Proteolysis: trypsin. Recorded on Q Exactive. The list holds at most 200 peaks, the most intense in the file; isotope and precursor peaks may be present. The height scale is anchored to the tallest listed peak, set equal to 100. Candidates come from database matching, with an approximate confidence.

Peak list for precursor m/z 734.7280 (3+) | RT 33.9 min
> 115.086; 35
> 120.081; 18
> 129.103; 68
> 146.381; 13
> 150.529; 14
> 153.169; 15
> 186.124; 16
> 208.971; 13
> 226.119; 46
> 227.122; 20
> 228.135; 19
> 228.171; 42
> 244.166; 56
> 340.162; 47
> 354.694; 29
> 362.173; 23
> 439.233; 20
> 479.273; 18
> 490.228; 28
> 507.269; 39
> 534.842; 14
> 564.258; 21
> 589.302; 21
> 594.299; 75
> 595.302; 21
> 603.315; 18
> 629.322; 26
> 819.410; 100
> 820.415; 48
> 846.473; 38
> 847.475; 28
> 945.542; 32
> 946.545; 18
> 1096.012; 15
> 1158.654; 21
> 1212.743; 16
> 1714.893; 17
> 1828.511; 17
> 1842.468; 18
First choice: [Carbamidomethyl]-VVNHSPQPQNVVFDVQIPK [very weak] or VVNH[Carbamidomethyl]SPQPQNVVFDVQIPK [very weak]
The fragments leave the site open.
Peak labels (best match): [(819.410, "b7"), (594.299, "b5"), (129.103, "a1"), (244.166, "y2"), (820.415, "b7 M+1"), (340.162, "internal PQN"), (226.119, "internal PQ"), (228.171, "a2"), (507.269, "b4"), (846.473, "y7"), (945.542, "y8"), (490.228, "internal FDVQ"), (847.475, "y7 M+1"), (629.322, "b11 2+"), (362.173, "internal VFD"), (595.302, "b5 M+1"), (1158.654, "y10"), (439.233, "internal PQNV"), (228.135, "internal VQ"), (946.545, "y8 M+1"), (479.273, "a4"), (120.081, "Imm-F")]